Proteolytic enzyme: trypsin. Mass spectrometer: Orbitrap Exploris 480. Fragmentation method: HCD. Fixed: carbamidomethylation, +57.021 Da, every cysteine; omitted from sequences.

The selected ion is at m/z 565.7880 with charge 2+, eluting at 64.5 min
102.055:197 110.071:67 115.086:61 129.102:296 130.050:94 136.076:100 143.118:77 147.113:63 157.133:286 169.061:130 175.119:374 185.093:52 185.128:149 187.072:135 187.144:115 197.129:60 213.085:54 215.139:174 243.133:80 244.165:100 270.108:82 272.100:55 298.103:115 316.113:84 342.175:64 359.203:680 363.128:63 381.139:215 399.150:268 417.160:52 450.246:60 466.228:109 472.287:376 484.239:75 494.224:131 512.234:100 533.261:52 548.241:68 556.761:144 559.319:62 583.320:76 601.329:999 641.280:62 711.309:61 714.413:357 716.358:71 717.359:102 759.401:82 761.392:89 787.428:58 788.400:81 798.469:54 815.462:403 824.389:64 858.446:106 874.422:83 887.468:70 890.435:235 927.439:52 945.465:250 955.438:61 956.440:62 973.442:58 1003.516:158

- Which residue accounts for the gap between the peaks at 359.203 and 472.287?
  The gap amounts to 113.084; the matching residue is leucine or isoleucine (L/I) at residue mass 113.084.

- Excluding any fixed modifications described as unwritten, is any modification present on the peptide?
  No, none.

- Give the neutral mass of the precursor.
  Multiplying (m/z − 1.00728) by 2 gives a neutral mass of 1129.561 Da.

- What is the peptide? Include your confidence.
  EGETIEIPSR
Match probability: 99%

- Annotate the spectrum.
  - 102.055: a1
- 169.061: b2-H2O
- 175.119: y1
- 185.093: internal PS
- 187.072: b2
- 187.144: internal TI-CO
- 197.129: internal TI-H2O
- 215.139: internal TI
- 243.133: internal IE
- 298.103: b3-H2O
- 316.113: b3
- 342.175: y3-NH3
- 359.203: y3
- 399.150: b4-H2O
- 417.160: b4
- 472.287: y4
- 512.234: b5-H2O
- 583.320: y5-H2O
- 601.329: y5
- 641.280: b6-H2O
- 714.413: y6
- 815.462: y7
Probably co-isolated: AIADAEAELAR [z=2] - b2 185.128, y5 559.319, y7 759.401, y8 874.422, y9 945.465